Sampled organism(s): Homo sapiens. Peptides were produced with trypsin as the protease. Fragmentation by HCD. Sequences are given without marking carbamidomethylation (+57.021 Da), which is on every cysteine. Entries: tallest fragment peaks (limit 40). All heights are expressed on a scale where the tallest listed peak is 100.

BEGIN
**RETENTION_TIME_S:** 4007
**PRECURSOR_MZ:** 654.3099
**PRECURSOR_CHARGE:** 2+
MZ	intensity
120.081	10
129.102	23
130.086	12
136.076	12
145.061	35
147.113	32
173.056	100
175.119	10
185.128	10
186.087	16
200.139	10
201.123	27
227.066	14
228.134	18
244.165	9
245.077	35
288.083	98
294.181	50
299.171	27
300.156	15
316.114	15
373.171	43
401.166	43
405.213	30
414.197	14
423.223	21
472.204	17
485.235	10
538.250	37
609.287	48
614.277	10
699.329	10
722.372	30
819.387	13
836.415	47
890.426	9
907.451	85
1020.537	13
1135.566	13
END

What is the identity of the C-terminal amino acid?
Lysine (K)

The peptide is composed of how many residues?
Residue count: 11.

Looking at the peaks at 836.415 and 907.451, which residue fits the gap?
A gap of 71.036 fits alanine (A), residue mass 71.037.

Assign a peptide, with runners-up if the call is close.
1) [Carbamyl]-EDIANLADEFK, 99%

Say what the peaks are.
147.113 y(1); 294.181 y(2); 423.223 y(3); 538.250 y(4); 609.287 y(5); 722.372 y(6); 836.415 y(7); 907.451 y(8); 1020.537 y(9); 1135.566 y(10); 173.056 b(1); 288.083 b(2); 401.166 b(3); 472.204 b(4); 699.329 b(6); 129.102 y(1)-H2O; 130.086 y(1)-NH3; 405.213 y(3)-H2O; 819.387 y(7)-NH3; 890.426 y(8)-NH3; 145.061 a(1); 373.171 a(3); 185.128 int(IA); 186.087 int(AN); 200.139 int(NL-CO); 227.066 int(DE-H2O); 228.134 int(NL); 245.077 int(DE); 299.171 int(IAN); 300.156 int(DIA); 316.114 int(ADE); 414.197 int(DIAN); 120.081 F immonium

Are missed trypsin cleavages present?
Missed sites: 0.

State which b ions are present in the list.
b1, b2, b3, b4 and b6.